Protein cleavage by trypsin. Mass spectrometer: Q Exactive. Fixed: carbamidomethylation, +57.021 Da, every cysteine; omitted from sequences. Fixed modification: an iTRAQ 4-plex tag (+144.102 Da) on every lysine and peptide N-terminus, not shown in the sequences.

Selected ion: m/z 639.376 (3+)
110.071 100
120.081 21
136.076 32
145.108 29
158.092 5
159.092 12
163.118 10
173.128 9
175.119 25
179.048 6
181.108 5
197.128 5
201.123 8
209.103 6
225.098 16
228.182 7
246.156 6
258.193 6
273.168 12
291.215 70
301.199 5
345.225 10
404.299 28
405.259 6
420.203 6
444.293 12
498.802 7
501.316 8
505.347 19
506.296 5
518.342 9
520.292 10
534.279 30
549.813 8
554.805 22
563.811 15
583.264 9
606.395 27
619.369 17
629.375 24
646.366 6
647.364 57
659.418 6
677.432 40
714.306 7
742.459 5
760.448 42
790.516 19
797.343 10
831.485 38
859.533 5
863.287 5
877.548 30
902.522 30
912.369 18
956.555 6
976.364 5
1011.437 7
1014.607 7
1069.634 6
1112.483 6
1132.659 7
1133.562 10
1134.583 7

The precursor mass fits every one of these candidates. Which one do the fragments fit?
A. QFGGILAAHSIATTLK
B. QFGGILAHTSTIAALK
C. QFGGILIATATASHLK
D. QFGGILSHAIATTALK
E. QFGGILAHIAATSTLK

Best fit: A

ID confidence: firm
Assignments: imm(H) 110.071 | imm(F) 120.081 | cleaved tag 145.108 | internal SI-CO 173.128 | internal AH-CO 181.108 | internal SI 201.123 | internal AH 209.103 | internal HS 225.098 | b1+ 273.168 | y1+ 291.215 | y2+ 404.299 | y8-H2O++ 498.802 | y3+ 505.347 | b9++ 520.292 | b4+ 534.279 | b10-H2O++ 554.805 | b10++ 563.811 | y4+ 606.395 | a5+ 619.369 | b5+ 647.364 | y5-H2O+ 659.418 | y5+ 677.432 | b6+ 760.448 | y6+ 790.516 | b7+ 831.485 | y7-H2O+ 859.533 | y7+ 877.548 | b8+ 902.522 | y8+ 1014.607